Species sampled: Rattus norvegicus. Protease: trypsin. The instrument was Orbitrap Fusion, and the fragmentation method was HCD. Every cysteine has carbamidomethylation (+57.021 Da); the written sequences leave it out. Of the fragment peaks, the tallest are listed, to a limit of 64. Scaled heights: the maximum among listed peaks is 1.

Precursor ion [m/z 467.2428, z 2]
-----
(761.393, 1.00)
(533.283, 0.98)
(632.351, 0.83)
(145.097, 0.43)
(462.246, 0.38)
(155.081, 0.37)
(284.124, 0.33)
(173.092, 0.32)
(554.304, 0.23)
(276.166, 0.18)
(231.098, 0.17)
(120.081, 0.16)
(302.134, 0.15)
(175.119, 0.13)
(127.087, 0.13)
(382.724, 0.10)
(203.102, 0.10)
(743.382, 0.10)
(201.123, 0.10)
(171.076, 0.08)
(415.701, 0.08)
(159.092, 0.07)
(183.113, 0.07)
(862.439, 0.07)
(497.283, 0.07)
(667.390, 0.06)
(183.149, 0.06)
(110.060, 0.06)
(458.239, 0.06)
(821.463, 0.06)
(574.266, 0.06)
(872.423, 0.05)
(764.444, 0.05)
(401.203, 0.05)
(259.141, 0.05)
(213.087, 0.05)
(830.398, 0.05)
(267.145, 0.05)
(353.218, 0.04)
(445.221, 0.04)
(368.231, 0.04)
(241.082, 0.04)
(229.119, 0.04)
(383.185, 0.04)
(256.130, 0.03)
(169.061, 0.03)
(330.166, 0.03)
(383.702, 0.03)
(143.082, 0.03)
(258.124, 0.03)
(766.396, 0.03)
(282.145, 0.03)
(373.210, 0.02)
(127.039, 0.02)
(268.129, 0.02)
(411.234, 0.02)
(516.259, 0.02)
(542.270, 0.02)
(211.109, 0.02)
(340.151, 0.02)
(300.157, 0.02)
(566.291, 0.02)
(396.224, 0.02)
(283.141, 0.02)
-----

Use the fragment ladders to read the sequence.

For the precursor at m/z 467.2428 in charge state 2+, the neutral mass is 932.471 Da.

Starting from water plus a proton (19.018), the y series reads from the C-terminus:
y1 175.119: +156.101 = R
y2 276.166: +101.047 = T
y3 462.246: +186.080 = W
y4 533.283: +71.037 = A
y5 632.351: +99.068 = V
y6 761.393: +129.042 = E
y7 862.439: +101.046 = T
The gap from the last y ion to the whole peptide (MH+) is 71.04, which corresponds to A

Start at 1.007 (a proton) and follow the b series from the N-terminus:
b2 173.092: +172.085 = possibly A + T
b3 302.134: +129.042 = E
b4 401.203: +99.069 = V

matched_peptide = ATEVAWTR; calculated_mass = 932.472 Da.

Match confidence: 99%
Marked peaks:
* 145.097 = a2
* 155.081 = b2-H2O
* 159.092 = imm W
* 173.092 = b2
* 175.119 = y1
* 201.123 = internal EV-CO
* 203.102 = internal TE-CO
* 211.109 = internal EV-H2O
* 213.087 = internal TE-H2O
* 229.119 = internal EV
* 231.098 = internal TE
* 258.124 = internal AW
* 259.141 = y2-NH3
* 267.145 = y4²⁺
* 276.166 = y2
* 282.145 = internal EVA-H2O
* 284.124 = b3-H2O
* 300.157 = internal EVA
* 302.134 = b3
* 330.166 = internal TEV
* 373.210 = a4
* 401.203 = b4
* 445.221 = y3-NH3
* 458.239 = precursor-H2O²⁺
* 462.246 = y3
* 516.259 = y4-NH3
* 533.283 = y4
* 632.351 = y5
* 743.382 = y6-H2O
* 761.393 = y6
* 862.439 = y7